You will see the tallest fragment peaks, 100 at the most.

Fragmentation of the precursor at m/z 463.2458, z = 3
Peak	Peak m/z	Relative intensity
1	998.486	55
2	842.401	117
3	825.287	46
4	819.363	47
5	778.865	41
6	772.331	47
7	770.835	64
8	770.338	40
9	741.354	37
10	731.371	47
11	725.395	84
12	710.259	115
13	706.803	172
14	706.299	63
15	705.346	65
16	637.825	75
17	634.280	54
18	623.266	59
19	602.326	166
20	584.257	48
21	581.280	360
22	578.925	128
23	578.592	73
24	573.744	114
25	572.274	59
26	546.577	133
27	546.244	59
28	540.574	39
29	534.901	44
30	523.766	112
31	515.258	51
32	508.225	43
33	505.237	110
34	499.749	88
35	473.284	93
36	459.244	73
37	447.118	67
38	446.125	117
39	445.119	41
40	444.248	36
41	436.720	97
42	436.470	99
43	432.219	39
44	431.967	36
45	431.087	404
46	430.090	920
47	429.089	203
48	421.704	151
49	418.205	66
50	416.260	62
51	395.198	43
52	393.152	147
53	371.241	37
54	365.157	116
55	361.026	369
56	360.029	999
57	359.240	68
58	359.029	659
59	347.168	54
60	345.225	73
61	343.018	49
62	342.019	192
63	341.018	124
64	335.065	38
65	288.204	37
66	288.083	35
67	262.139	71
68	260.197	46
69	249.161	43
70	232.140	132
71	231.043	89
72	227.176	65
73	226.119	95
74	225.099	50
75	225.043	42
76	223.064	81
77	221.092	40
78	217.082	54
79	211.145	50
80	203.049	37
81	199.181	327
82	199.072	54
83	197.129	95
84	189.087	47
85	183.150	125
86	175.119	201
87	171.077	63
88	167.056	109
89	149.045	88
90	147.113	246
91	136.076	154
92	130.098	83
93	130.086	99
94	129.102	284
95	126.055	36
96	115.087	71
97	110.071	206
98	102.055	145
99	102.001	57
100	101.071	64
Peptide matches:
- IIYGVHDEAKDK (prob. 0.99)
Formula: C62H98N16O20 | Error: +0.9 ppm | Matched intensity: 22% | Backbone bonds with an ion: 7 of 11 | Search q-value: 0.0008 | Measured neutral mass: 1386.716 Da
What each peak is:
immonium E	102.055
immonium H	110.071
y1-H2O+	129.102
y1-NH3+	130.086
immonium Y	136.076
y1+	147.113
a2+	199.181
b2+	227.176
y2+	262.139
y7++	421.704
y4-NH3+	444.248
b9++	499.749
y10-H2O++	572.274
y10++	581.280
y11++	637.825
y6+	705.346
y7+	842.401
b9+	998.486

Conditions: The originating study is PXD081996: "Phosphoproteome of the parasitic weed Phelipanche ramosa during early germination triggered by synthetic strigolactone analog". Phenol protein extraction with phosphatase inhibitors, SP3 trypsin digestion, TiO2 phosphopeptide enrichment; nanoLC (PepMap Neo C18, 120 min gradient) on Orbitrap Exploris 240, data-dependent HCD, label-free. Sample details: organism: Phelipanche ramosa; material: seeds. The protease used was trypsin. Fragmentation was carried out by HCD, with Orbitrap Exploris 240 as the instrument.